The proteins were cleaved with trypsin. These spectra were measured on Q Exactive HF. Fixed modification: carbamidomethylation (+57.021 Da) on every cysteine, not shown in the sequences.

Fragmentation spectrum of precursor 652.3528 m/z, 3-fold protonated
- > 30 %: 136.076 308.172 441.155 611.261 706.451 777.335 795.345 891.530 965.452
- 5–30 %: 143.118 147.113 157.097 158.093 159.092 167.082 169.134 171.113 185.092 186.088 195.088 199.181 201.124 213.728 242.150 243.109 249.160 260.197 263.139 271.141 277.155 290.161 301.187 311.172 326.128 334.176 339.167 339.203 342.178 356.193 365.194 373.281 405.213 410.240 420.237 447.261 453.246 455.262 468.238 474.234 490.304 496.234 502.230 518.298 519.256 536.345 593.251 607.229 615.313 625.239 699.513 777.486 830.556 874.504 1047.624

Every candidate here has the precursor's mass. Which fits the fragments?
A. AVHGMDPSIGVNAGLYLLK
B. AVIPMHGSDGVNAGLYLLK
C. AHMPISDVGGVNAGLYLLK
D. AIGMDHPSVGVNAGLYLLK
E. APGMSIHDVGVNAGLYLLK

The answer is A. Matching b and y ions: 15 for A, 10 for B, 9 for C, 10 for D and 9 for E.

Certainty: very strong
Annotation: 136.076 (imm. Y) | 143.118 (a2+) | 147.113 (y1+) | 157.097 (internal GV) | 158.093 (internal NA-CO) | 167.082 (internal PS-H2O) | 171.113 (b2+) | 185.092 (internal PS) | 186.088 (internal NA) | 195.088 (internal HG) | 201.124 (internal SI) | 242.150 (internal AGL) | 243.109 (internal NAG) | 249.160 (internal LY-CO) | 260.197 (y2+) | 271.141 (internal GVN) | 277.155 (internal LY) | 290.161 (b3-H2O+) | 308.172 (b3+) | 326.128 (internal HGM) | 334.176 (internal GLY) | 342.178 (internal GVNA) | 356.193 (internal NAGL) | 365.194 (b4+) | 373.281 (y3+) | 405.213 (internal AGLY) | 441.155 (internal HGMD) | 447.261 (internal GLYL) | 468.238 (a5+) | 496.234 (b5+) | 536.345 (y4+) | 593.251 (b6-H2O+) | 611.261 (b6+) | 706.451 (y6+) | 777.335 (b8-H2O+) | 777.486 (y7+) | 795.345 (b8+) | 874.504 (y8-NH3+) | 891.530 (y8+) | 965.452 (b10+) | 1047.624 (y10+)